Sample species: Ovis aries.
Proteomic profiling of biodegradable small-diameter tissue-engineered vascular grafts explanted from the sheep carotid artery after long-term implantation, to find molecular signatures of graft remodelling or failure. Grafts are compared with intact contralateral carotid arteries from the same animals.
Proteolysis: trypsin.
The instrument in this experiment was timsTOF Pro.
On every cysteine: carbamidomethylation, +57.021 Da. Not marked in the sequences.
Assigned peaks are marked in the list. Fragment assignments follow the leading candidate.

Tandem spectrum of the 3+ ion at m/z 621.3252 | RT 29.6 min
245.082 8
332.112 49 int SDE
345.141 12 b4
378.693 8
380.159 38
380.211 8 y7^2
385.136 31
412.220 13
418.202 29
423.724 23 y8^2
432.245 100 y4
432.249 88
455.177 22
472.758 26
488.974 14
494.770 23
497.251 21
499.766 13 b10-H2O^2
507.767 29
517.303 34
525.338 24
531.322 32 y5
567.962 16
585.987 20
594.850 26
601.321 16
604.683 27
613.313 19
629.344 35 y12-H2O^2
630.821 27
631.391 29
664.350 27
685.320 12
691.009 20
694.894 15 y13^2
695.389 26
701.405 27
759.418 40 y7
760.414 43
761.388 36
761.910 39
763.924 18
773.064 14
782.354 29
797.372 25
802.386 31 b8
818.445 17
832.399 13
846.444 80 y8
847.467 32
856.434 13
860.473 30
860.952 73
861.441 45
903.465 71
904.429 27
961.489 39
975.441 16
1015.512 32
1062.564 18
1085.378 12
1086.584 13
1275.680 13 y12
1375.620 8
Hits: {"AASDELSKTISPMVVDAK": 0.90}
Theoretical neutral mass: 1860.9503 Da